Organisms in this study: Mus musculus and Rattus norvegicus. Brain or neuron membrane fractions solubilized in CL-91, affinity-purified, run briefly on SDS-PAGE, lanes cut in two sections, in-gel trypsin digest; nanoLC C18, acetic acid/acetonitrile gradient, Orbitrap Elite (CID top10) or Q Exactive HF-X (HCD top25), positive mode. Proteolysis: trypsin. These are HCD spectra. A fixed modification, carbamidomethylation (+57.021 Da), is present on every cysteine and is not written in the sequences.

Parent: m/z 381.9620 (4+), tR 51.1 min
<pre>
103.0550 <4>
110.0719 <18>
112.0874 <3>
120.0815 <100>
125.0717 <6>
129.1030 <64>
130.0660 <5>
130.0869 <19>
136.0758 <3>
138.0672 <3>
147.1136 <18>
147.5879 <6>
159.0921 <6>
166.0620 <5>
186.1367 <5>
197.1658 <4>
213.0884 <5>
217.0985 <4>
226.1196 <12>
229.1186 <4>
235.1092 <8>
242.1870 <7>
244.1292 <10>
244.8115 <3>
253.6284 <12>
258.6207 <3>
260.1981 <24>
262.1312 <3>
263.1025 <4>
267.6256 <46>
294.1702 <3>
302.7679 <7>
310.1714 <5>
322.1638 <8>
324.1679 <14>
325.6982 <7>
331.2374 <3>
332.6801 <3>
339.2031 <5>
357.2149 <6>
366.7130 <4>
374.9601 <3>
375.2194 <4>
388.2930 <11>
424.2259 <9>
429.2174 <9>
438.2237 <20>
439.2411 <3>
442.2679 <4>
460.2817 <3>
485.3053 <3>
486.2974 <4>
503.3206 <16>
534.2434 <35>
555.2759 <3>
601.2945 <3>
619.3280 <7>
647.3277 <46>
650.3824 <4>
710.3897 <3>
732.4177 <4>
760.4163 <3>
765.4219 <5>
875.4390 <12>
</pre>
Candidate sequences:
* (fo)-HRPDLIDFDKLK	very likely
Elemental formula: C69H109N19O20; Mass error: +6.1 ppm; Share of listed intensity explained: 80%
Identified fragments: imm(F) = 120.08 | y1-H2O = 129.10 | b5 = 647.33 | b4 2+ = 267.63 | b4 = 534.24 | y2 = 260.20 | b7 2+ = 438.22 | y1-NH3 = 130.09 | y1 = 147.11 | imm(H) = 110.07 | y4 = 503.32 | b5 2+ = 324.17 | b7 = 875.44 | y3 = 388.29 | int DK = 244.13 | b7-H2O 2+ = 429.22 | b2 = 322.16 | int DF-CO = 235.11 | y2-H2O = 242.19 | y5 2+ = 325.70 | int DKL = 357.21 | y6 = 765.42 | int PD = 213.09 | b1 = 166.06 | y3-NH3 2+ = 186.14 | int DL = 229.12 | int DF = 263.10 | a6 = 732.42 | y4-NH3 = 486.30 | imm(R-NH3) = 112.09 | b4-H2O 2+ = 258.62 | y4-H2O = 485.31 | b6 = 760.42 | a1 = 138.07 | a2 = 294.17